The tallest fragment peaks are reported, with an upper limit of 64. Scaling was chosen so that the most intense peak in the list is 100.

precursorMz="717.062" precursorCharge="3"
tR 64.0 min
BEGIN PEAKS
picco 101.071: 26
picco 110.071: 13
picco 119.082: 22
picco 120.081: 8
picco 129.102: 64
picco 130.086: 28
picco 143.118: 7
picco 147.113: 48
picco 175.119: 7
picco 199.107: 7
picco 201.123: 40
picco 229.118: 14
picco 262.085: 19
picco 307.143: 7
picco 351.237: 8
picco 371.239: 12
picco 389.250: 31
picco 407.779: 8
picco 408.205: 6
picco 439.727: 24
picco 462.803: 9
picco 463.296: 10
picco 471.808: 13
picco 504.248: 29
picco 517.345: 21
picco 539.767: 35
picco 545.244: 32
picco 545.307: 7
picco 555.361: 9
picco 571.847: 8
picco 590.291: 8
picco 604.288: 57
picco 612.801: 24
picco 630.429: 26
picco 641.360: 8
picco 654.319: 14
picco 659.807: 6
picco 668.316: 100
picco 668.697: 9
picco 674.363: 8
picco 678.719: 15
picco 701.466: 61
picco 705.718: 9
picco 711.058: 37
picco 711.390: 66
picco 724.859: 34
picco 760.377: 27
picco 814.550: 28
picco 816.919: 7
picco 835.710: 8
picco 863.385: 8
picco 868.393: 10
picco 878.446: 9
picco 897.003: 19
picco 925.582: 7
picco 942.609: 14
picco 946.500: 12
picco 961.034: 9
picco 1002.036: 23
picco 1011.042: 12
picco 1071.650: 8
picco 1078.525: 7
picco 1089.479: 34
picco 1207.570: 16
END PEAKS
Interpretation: DLQHRLDEAEQLALKGGKK - tentative / DLQHRLDEAEQIALKGGKK - tentative
The sequence fits with Ile and with Leu.
Observed mass: 2148.164 Da
Fragment assignments, assuming the first: 101.071 Imm-Q, 110.071 Imm-H, 129.102 y1-H2O, 130.086 y1-NH3, 147.113 y1, 201.123 a2, 229.118 b2, 351.237 y7^2, 371.239 y4-H2O, 389.250 y4, 407.779 y8^2, 439.727 b7^2, 463.296 y9-NH3^2, 471.808 y9^2, 504.248 b8^2, 517.345 y5, 539.767 b9^2, 571.847 y11^2, 604.288 b10^2, 630.429 y6, 659.807 b11-NH3^2, 668.316 b11^2, 678.719 y18^3, 701.466 y7, 711.058 prec-H2O^3, 711.390 prec-NH3^3, 724.859 b12^2, 760.377 b13^2, 814.550 y8, 816.919 b14^2, 878.446 b7, 897.003 y16^2, 925.582 y9-NH3, 942.609 y9, 961.034 y17^2, 1002.036 b18^2, 1071.650 y10, 1078.525 b9, 1207.570 b10

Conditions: Sample source (organism): Homo sapiens. The protein sample was treated with trypsin for digestion. Fragmentation was done with HCD.